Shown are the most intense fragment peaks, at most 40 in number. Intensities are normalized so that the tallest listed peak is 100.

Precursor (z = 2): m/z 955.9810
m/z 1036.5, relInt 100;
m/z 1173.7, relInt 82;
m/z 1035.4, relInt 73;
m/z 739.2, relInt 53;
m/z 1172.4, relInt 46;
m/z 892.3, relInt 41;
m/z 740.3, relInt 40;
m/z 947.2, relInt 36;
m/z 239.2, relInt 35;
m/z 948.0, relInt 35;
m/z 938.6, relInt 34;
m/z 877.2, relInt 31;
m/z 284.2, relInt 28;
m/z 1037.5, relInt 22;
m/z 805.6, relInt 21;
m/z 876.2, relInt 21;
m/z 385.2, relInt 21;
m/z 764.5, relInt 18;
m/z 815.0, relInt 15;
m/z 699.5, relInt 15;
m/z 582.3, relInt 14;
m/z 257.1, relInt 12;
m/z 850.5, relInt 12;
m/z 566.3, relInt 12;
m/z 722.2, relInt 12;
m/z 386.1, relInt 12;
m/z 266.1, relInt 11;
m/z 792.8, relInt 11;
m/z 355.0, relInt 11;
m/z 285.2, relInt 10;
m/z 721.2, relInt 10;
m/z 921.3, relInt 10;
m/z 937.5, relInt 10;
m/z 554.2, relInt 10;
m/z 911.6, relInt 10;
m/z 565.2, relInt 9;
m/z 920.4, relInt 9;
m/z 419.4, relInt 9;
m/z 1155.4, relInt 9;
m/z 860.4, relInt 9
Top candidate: RVYYPGLADHPGAETHK - 0.99
Mods: none | Error: +2.1 ppm | Share of listed intensity explained: 38% | Backbone bonds with an ion: 7 of 16 | Protein match: Cystathionine beta-lyase MetC (metC, O31632) | Location: 276-292 | Neutral mass: 1909.947 Da
Assignments: 1035.4 [b9]; 739.2 [y7]; 1172.4 [b10]; 947.2 [precursor-H2O 2+]; 284.2 [y2]; 876.2 [y8]; 385.2 [y3]; 699.5 [b13 2+]; 582.3 [b4]; 722.2 [y7-NH3]; 266.1 [y2-H2O]; 721.2 [y7-H2O]; 554.2 [a4]; 565.2 [b4-NH3]; 920.4 [b8]; 1155.4 [b10-NH3]

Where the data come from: Sample origin: Bacillus subtilis subsp. subtilis NCIB 3610 = ATCC 6051 = DSM 10. The sample: strain: NCIB 3610; material: pellicle biofilm cells; time: 28 h. Proteins were cut into peptides with trypsin. Method used for fragmentation: HCD. Low-resolution MS/MS; allow 0.5 m/z on fragment masses.